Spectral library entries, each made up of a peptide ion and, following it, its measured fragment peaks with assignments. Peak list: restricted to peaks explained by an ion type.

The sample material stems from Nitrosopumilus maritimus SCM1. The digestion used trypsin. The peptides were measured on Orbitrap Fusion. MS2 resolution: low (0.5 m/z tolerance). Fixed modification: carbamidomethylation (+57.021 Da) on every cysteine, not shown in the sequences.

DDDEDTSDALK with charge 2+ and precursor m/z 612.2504
749.38 ... 1.00 [y7]
231.08 ... 0.73 [b2]
634.36 ... 0.66 [y6]
993.48 ... 0.49 [y9]
346.16 ... 0.42 [b3]
203.04 ... 0.35 [a2]
750.41 ... 0.31 [y7 isotope]
602.83 ... 0.30 [p-H2O++]
994.48 ... 0.30 [y9 isotope]
878.44 ... 0.29 [y8]
147.11 ... 0.28 [y1]
533.34 ... 0.23 [y5]
331.26 ... 0.23 [y3]
129.11 ... 0.20 [y1-H2O]
635.34 ... 0.15 [y6 isotope]
328.12 ... 0.15 [b3-H2O]
446.25 ... 0.13 [y4]
260.21 ... 0.11 [y2]
860.45 ... 0.11 [y8-H2O]
879.48 ... 0.10 [y8 isotope]
475.13 ... 0.09 [b4]
242.19 ... 0.09 [y2-H2O]
731.38 ... 0.09 [y7-H2O]
572.17 ... 0.08 [b5-H2O]
964.47 ... 0.08 [b9]
Posterior probability: 99%